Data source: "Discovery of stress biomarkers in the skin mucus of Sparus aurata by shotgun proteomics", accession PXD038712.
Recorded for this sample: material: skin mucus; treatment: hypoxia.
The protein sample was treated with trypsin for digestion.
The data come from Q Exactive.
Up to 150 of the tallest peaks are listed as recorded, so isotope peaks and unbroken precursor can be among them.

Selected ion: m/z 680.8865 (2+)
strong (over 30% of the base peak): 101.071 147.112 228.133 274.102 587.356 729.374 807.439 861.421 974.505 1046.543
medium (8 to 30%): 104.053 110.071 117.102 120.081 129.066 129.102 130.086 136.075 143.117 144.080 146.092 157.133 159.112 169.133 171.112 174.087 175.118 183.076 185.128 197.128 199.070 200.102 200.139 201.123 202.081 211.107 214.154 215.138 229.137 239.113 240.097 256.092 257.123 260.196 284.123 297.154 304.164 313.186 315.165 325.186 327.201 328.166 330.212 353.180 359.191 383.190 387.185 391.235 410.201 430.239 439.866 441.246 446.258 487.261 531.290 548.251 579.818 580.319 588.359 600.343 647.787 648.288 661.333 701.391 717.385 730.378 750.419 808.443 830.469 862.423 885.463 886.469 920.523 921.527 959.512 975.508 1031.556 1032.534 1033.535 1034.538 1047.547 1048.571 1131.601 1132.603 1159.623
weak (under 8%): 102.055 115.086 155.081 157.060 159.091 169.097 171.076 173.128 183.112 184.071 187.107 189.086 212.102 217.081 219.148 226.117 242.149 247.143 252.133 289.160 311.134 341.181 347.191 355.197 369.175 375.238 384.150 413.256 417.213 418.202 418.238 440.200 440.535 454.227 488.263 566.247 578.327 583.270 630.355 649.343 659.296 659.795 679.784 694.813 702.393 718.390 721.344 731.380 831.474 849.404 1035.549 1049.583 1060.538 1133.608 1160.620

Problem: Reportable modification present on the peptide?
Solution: No.

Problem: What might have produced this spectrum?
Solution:
1) IAQQIGYPVMIK - 0.99

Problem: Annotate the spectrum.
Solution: 147.112 y1+; 260.196 y2+; 391.235 y3+; 587.356 y5+; 750.419 y6+; 807.439 y7+; 920.523 y8+; 185.128 b2+; 313.186 b3+; 441.246 b4+; 129.102 y1-H2O+; 130.086 y1-NH3+; 1031.556 y9-NH3+; 1159.623 y10-NH3+; 157.133 a2+; 328.166 internal PVM; 417.213 internal GYPV; 101.071 imm. Q; 104.053 imm. M; 136.075 imm. Y; 588.359 y5+ isotope; 808.443 y7+ isotope; 921.527 y8+ isotope; 1160.620 y10-NH3+ isotope
Likely interfering peptide: VQVFGVPADVAEK (2+, m/z 679.87): 228.133 b2+; 327.201 b3+; 347.191 y3+; 446.258 y4+; 531.290 b5+; 630.355 b6+; 729.374 y7+; 885.463 y9+; 1032.534 y10+; 1131.601 y11+